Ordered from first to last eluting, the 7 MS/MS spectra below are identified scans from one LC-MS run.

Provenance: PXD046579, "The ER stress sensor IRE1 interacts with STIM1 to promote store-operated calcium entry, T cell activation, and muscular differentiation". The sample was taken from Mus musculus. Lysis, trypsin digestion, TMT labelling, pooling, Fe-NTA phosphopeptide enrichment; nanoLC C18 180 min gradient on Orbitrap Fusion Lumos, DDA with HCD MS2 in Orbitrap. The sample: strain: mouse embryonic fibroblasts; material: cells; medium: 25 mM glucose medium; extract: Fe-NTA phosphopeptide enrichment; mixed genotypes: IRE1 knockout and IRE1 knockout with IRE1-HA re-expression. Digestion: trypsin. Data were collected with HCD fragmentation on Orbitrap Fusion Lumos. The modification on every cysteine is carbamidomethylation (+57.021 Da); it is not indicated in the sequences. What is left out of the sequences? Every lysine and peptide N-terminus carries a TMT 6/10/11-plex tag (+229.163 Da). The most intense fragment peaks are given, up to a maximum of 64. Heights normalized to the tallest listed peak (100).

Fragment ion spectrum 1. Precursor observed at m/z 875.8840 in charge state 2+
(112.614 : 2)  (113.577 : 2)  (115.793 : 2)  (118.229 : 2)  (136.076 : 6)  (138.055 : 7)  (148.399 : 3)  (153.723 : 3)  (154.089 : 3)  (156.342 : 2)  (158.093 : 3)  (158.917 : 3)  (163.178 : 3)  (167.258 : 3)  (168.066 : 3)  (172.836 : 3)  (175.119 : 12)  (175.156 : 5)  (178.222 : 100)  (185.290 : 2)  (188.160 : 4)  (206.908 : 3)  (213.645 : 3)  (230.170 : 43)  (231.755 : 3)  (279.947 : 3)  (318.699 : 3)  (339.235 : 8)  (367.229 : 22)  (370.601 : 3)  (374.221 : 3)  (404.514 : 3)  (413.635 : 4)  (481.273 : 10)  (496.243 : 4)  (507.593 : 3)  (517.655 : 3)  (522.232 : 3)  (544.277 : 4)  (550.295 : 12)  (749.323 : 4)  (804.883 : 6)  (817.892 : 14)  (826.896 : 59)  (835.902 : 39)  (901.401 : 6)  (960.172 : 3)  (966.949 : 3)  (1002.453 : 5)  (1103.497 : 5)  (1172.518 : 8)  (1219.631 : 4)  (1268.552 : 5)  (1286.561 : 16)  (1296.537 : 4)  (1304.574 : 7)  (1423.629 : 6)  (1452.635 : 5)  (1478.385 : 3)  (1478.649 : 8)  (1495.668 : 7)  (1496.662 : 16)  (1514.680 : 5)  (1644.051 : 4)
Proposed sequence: HNS[Phospho]TTSSTSSGGYR, 0.90
Fragment assignments:
| m/z | ion |
|---|---|
| 826.896 | precursor-H3PO4²⁺ |
| 230.170 | tag ion |
| 367.229 | b1 |
| 1286.561 | y13-H3PO4 |
| 175.119 | y1 |
| 550.295 | b3-H3PO4 |
| 481.273 | b2 |
| 1172.518 | y12-H3PO4 |
| 339.235 | a1 |
| 901.401 | y9 |
| 136.076 | Imm-Y |
| 1103.497 | y11 |
| 1002.453 | y10 |
| 749.323 | b4 |
| 158.093 | y1-NH3 |
| 522.232 | y5-NH3 |

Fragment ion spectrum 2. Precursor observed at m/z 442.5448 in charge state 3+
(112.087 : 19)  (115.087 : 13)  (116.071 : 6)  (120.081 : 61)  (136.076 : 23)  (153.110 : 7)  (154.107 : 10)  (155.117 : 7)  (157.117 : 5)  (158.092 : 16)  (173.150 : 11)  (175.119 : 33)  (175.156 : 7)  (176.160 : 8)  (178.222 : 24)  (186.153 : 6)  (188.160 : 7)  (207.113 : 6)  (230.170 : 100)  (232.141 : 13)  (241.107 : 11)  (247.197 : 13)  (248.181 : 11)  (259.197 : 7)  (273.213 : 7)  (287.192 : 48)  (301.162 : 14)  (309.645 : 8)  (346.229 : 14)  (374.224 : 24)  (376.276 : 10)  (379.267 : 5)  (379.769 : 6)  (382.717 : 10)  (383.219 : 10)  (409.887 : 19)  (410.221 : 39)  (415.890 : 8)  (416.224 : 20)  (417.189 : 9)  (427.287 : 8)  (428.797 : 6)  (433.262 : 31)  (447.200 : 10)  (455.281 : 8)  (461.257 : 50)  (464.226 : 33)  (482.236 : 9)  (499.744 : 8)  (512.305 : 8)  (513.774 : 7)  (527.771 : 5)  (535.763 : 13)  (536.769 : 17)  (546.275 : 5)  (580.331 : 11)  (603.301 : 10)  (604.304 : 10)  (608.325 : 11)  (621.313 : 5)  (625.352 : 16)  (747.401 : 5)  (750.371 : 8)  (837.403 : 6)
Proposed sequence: GSSFRYS[Phospho]GR, 0.98
Fragment assignments:
| m/z | ion |
|---|---|
| 230.170 | tag ion |
| 120.081 | Imm-F |
| 461.257 | b3 |
| 287.192 | b1 |
| 464.226 | y4-H3PO4 |
| 175.119 | y1 |
| 433.262 | a3 |
| 374.224 | b2 |
| 136.076 | Imm-Y |
| 409.887 | precursor-H3PO4³⁺ |
| 112.087 | Imm-R-NH3 |
| 158.092 | y1-NH3 |
| 346.229 | a2 |
| 301.162 | y3-H3PO4 |
| 232.141 | y2 |
| 608.325 | b4 |
| 580.331 | a4 |
| 382.717 | b5²⁺ |
| 259.197 | a1 |
| 747.401 | b5-NH3 |

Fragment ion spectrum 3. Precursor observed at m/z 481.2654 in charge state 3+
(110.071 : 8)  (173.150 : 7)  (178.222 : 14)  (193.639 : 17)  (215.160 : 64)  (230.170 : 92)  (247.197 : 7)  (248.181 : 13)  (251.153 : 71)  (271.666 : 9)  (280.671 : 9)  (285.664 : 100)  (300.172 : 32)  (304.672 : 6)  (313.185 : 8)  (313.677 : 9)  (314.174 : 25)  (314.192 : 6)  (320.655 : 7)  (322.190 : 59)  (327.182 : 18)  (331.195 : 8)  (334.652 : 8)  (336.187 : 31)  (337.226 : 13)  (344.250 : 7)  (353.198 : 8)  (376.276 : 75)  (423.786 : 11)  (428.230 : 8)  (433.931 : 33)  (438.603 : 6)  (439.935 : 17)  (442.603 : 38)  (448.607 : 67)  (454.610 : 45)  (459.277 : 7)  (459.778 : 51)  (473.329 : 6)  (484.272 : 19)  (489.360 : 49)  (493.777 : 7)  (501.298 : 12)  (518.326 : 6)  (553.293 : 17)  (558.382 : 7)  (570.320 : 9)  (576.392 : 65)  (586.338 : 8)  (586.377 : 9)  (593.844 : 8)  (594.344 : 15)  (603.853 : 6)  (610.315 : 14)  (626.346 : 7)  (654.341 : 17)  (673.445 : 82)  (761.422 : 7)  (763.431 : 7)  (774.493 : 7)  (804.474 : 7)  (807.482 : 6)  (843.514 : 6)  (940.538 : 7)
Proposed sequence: RDS[Phospho]TPSLK, 0.99
Protein's organism: Mus musculus
Fragment assignments:
| m/z | ion |
|---|---|
| 285.664 | b3-H3PO4²⁺ |
| 230.170 | tag ion |
| 673.445 | y4 |
| 376.276 | y1 |
| 251.153 | b2²⁺ |
| 448.607 | precursor-H3PO4³⁺ |
| 576.392 | y3 |
| 489.360 | y2 |
| 336.187 | b4-H3PO4²⁺ |
| 484.272 | b2-NH3 |
| 193.639 | b1²⁺ |
| 337.226 | y4²⁺ |
| 501.298 | b2 |
| 570.320 | b3-H3PO4 |
| 428.230 | b6-H3PO4²⁺ |
| 334.652 | b3²⁺ |
| 774.493 | y5 |
| 558.382 | y3-H2O |
| 843.514 | y6-H3PO4 |

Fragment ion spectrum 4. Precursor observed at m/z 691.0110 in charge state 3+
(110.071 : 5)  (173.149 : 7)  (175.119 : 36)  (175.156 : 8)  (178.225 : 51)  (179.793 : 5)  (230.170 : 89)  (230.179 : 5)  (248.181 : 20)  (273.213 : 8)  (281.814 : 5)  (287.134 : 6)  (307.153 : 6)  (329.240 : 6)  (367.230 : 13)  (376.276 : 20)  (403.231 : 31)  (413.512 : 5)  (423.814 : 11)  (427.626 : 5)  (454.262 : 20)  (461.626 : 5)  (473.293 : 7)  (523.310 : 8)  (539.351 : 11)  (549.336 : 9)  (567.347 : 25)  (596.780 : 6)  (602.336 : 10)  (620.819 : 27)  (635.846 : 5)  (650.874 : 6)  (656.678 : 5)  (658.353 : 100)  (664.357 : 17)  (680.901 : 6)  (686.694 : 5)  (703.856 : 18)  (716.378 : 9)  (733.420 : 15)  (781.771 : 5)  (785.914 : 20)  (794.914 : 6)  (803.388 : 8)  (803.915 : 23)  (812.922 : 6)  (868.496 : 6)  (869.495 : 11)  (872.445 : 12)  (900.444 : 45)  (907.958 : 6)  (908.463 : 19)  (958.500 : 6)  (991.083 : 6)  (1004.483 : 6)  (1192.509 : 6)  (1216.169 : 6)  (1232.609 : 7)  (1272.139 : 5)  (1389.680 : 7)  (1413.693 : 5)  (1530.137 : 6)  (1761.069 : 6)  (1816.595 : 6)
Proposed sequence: HSLPS[Phospho]PSRPGVEDVER, 0.98
Protein's organism: Mus musculus
Fragment assignments:
| m/z | ion |
|---|---|
| 658.353 | precursor-H3PO4³⁺ |
| 230.170 | tag ion |
| 900.444 | y8 |
| 175.119 | y1 |
| 403.231 | y3 |
| 620.819 | y11²⁺ |
| 567.347 | b3 |
| 803.915 | y15-H3PO4²⁺ |
| 785.914 | b13-H3PO4²⁺ |
| 454.262 | b2 |
| 703.856 | b11-H2O²⁺ |
| 733.420 | b5-H3PO4 |
| 367.230 | b1 |
| 539.351 | a3 |
| 549.336 | b3-H2O |
| 803.388 | y7 |
| 287.134 | y2-NH3 |
| 110.071 | Imm-H |

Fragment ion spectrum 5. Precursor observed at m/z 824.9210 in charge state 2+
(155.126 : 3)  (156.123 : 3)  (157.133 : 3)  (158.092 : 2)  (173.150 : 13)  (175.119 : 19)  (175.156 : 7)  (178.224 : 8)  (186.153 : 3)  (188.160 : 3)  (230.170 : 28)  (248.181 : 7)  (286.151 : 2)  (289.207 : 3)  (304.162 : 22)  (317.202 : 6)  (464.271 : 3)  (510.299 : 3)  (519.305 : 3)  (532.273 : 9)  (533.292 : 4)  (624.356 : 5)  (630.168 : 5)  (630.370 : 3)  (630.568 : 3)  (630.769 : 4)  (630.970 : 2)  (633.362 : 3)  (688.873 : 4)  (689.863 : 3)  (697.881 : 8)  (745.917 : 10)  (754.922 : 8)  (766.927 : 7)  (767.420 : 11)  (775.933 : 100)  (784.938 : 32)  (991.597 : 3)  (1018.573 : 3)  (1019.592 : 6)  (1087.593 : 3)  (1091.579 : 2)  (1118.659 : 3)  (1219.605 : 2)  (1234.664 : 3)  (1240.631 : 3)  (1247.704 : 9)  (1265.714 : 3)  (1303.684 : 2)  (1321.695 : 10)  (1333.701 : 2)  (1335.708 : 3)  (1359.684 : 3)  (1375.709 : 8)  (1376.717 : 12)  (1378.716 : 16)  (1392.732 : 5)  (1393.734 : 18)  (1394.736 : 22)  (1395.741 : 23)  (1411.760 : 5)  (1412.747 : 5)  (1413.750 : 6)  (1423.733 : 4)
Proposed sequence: SFS[Phospho]KEVEER, 0.99
Protein's organism: Mus musculus
Fragment assignments:
| m/z | ion |
|---|---|
| 775.933 | precursor-H3PO4²⁺ |
| 230.170 | tag ion |
| 304.162 | y2 |
| 175.119 | y1 |
| 1247.704 | b7-H3PO4 |
| 532.273 | y4 |
| 1019.592 | b5-H3PO4 |
| 317.202 | b1 |
| 624.356 | b7-H3PO4²⁺ |
| 533.292 | b3-H3PO4 |
| 688.873 | b8-H3PO4²⁺ |
| 1018.573 | y6 |
| 464.271 | b2 |
| 510.299 | b5-H3PO4²⁺ |
| 1118.659 | b6-H3PO4 |
| 289.207 | a1 |
| 1234.664 | y8-H3PO4 |
| 1087.593 | y7-H3PO4 |
| 158.092 | y1-NH3 |
| 286.151 | y2-H2O |

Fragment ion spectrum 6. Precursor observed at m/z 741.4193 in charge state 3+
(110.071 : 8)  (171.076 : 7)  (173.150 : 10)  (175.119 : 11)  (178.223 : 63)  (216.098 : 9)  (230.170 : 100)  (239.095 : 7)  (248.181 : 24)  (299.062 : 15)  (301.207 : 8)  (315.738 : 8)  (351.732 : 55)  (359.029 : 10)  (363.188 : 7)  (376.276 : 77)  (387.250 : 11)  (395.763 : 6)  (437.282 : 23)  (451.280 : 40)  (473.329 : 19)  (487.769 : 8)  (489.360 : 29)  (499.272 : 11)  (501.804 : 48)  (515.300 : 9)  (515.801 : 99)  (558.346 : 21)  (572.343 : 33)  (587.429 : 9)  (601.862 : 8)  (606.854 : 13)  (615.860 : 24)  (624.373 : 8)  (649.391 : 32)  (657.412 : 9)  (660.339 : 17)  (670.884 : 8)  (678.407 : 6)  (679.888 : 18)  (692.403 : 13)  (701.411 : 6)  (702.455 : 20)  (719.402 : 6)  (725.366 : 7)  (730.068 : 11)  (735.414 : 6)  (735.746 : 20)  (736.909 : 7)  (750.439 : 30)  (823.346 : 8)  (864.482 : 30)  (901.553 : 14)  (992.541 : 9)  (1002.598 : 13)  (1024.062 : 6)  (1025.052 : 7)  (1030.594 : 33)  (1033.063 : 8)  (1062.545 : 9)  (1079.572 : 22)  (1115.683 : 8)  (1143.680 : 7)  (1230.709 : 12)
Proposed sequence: KDAQELSQNTCIK, 0.99
Protein's organism: Mus musculus
Fragment assignments:
| m/z | ion |
|---|---|
| 230.170 | tag ion |
| 515.801 | b5²⁺ |
| 376.276 | y1 |
| 351.732 | b2²⁺ |
| 451.280 | b4²⁺ |
| 572.343 | b6²⁺ |
| 1030.594 | b5 |
| 649.391 | y3 |
| 750.439 | y4 |
| 864.482 | y5 |
| 489.360 | y2 |
| 615.860 | b7²⁺ |
| 1079.572 | y7 |
| 702.455 | b2 |
| 735.746 | precursor-NH3³⁺ |
| 679.888 | b8²⁺ |
| 901.553 | b4 |
| 606.854 | b7-H2O²⁺ |
| 1002.598 | a5 |
| 1230.709 | b7 |
| 387.250 | b3²⁺ |
| 992.541 | y6 |
| 587.429 | b1 |
| 1062.545 | y7-NH3 |
| 216.098 | int(SQ) |
| 487.769 | y6-H2O²⁺ |
| 670.884 | b8-H2O²⁺ |
| 1115.683 | a6 |
| 1143.680 | b6 |
| 736.909 | b9²⁺ |
| 735.414 | precursor-H2O³⁺ |

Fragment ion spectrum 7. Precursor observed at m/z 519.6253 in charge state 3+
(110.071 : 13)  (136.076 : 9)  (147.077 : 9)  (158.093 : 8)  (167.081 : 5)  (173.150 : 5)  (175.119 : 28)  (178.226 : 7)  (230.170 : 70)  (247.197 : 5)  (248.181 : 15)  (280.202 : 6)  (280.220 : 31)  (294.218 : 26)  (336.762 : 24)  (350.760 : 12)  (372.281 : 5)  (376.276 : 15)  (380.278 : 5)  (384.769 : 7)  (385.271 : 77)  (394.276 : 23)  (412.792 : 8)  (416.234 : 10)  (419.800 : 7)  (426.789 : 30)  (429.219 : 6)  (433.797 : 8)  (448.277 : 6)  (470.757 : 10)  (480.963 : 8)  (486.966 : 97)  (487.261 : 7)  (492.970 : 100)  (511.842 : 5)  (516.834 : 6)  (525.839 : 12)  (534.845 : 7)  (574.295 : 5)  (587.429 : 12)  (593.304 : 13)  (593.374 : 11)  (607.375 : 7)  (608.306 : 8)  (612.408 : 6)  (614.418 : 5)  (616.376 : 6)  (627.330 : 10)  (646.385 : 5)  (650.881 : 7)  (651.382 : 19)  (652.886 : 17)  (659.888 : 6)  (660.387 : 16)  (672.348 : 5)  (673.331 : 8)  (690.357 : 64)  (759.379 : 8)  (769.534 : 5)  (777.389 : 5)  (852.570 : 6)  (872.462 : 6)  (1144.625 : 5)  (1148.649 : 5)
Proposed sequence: KIS[Phospho]PPSYAR, 0.99
Protein's organism: Mus musculus
Fragment assignments:
| m/z | ion |
|---|---|
| 486.966 | precursor-H3PO4³⁺ |
| 385.271 | b3-H3PO4²⁺ |
| 230.170 | tag ion |
| 690.357 | y6 |
| 175.119 | y1 |
| 294.218 | b1²⁺ |
| 593.304 | y5 |
| 587.429 | b1 |
| 350.760 | b2²⁺ |
| 525.839 | b6-H3PO4²⁺ |
| 136.076 | Imm-Y |
| 673.331 | y6-NH3 |
| 759.379 | y7-H3PO4 |
| 433.797 | b4-H3PO4²⁺ |
| 158.093 | y1-NH3 |
| 607.375 | b7-H3PO4²⁺ |
| 872.462 | y8-H3PO4 |
| 1148.649 | b6 |
| 769.534 | b3-H3PO4 |
| 672.348 | y6-H2O |